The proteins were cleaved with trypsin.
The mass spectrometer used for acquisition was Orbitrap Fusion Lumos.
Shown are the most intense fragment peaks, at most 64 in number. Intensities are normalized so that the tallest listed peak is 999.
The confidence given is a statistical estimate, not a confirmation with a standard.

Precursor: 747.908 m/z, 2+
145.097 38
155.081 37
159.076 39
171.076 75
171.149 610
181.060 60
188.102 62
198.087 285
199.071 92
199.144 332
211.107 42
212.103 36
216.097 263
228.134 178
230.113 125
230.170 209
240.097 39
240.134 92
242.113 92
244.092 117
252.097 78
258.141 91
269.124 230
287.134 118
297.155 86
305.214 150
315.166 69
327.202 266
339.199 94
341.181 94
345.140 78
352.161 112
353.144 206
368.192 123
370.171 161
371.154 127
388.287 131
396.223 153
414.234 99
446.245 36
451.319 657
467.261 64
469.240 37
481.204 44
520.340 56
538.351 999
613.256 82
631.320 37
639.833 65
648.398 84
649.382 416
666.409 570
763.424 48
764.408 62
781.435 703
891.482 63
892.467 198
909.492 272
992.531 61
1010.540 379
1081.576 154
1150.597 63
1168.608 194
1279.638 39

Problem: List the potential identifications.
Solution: {"VVQSATQDQSK[TMTpro]": 0.99}

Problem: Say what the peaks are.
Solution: 159.076 [int. SA] | 171.149 [a2] | 188.102 [int. QS-CO] | 198.087 [int. QS-H2O] | 199.144 [b2] | 212.103 [int. TQ-H2O] | 216.097 [int. QS] | 228.134 [int. VQ] | 230.113 [int. TQ] | 244.092 [int. QD] | 269.124 [int. QSA-H2O] | 287.134 [int. QSA] | 297.155 [int. VQS-H2O] | 305.214 [cleaved tag] | 315.166 [int. VQS] | 327.202 [b3] | 345.140 [int. TQD] | 396.223 [b4-H2O] | 414.234 [b4] | 446.245 [y5-H2O++] | 451.319 [y1] | 467.261 [b5-H2O] | 520.340 [y2-H2O] | 538.351 [y2] | 639.833 [y9-H2O++] | 648.398 [y3-H2O] | 649.382 [y3-NH3] | 666.409 [y3] | 763.424 [y4-H2O] | 764.408 [y4-NH3] | 781.435 [y4] | 891.482 [y5-H2O] | 892.467 [y5-NH3] | 909.492 [y5] | 992.531 [y6-H2O] | 1010.540 [y6] | 1081.576 [y7] | 1150.597 [y8-H2O] | 1168.608 [y8] | 1279.638 [y9-NH3]

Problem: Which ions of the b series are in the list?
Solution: b2, b3 and b4.